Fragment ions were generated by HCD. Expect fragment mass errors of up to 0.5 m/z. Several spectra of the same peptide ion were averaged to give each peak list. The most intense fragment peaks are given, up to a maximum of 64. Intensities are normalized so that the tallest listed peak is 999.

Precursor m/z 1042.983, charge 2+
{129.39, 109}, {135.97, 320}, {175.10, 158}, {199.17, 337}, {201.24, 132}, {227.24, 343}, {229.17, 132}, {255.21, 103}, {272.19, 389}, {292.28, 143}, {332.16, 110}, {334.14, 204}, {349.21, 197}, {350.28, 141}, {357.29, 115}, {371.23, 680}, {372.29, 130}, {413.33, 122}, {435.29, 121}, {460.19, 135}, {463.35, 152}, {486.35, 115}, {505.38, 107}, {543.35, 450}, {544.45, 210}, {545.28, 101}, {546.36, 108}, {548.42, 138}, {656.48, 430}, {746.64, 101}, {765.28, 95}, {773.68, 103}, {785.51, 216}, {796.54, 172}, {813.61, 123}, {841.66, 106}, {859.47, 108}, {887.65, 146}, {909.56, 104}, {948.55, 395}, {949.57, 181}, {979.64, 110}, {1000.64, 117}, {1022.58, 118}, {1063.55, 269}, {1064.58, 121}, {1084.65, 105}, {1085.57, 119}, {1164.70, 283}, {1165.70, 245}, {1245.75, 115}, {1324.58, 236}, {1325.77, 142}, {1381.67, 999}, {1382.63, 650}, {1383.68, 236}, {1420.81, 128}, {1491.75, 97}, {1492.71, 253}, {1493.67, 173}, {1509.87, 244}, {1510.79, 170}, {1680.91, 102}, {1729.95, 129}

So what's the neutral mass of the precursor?
2083.951 Da; that is (m/z − 1.00728) times 2.

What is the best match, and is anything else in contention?
LLEGYQGC[Carbamidomethyl]TDYEIGDVPR
Match probability: 99%
Competing matches: -

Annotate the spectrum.
175.10 is y1, 272.19 is y2, 371.23 is y3, 486.35 is y4, 543.35 is y5, 656.48 is y6, 785.51 is y7, 948.55 is y8, 1063.55 is y9, 1164.70 is y10, 1324.58 is y11, 1381.67 is y12, 1509.87 is y13, 1729.95 is y15, 227.24 is b2, 413.33 is b4, 1022.58 is b9, 255.21 is y2-NH3, 1491.75 is y13-H2O, 1492.71 is y13-NH3, 199.17 is a2, 548.42 is a5, 135.97 is imm Y, 372.29 is y3 isotope, 544.45 is y5 isotope, 949.57 is y8 isotope, 1064.58 is y9 isotope, 1165.70 is y10 isotope, 1325.77 is y11 isotope, 1382.63 is y12 isotope, 1493.67 is y13-NH3 isotope, 1510.79 is y13 isotope

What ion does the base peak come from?
The peak at m/z 1381.67 is y12: the last 12 residues (GCTDYEIGDVPR), charge 1+.

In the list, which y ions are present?
y1, y2, y3, y4, y5, y6, y7, y8, y9, y10, y11, y12, y13 and y15.

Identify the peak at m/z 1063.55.
Identity of m/z 1063.55: y9 - the last 9 residues (DYEIGDVPR), charge 1+.

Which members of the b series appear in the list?
b2, b4 and b9.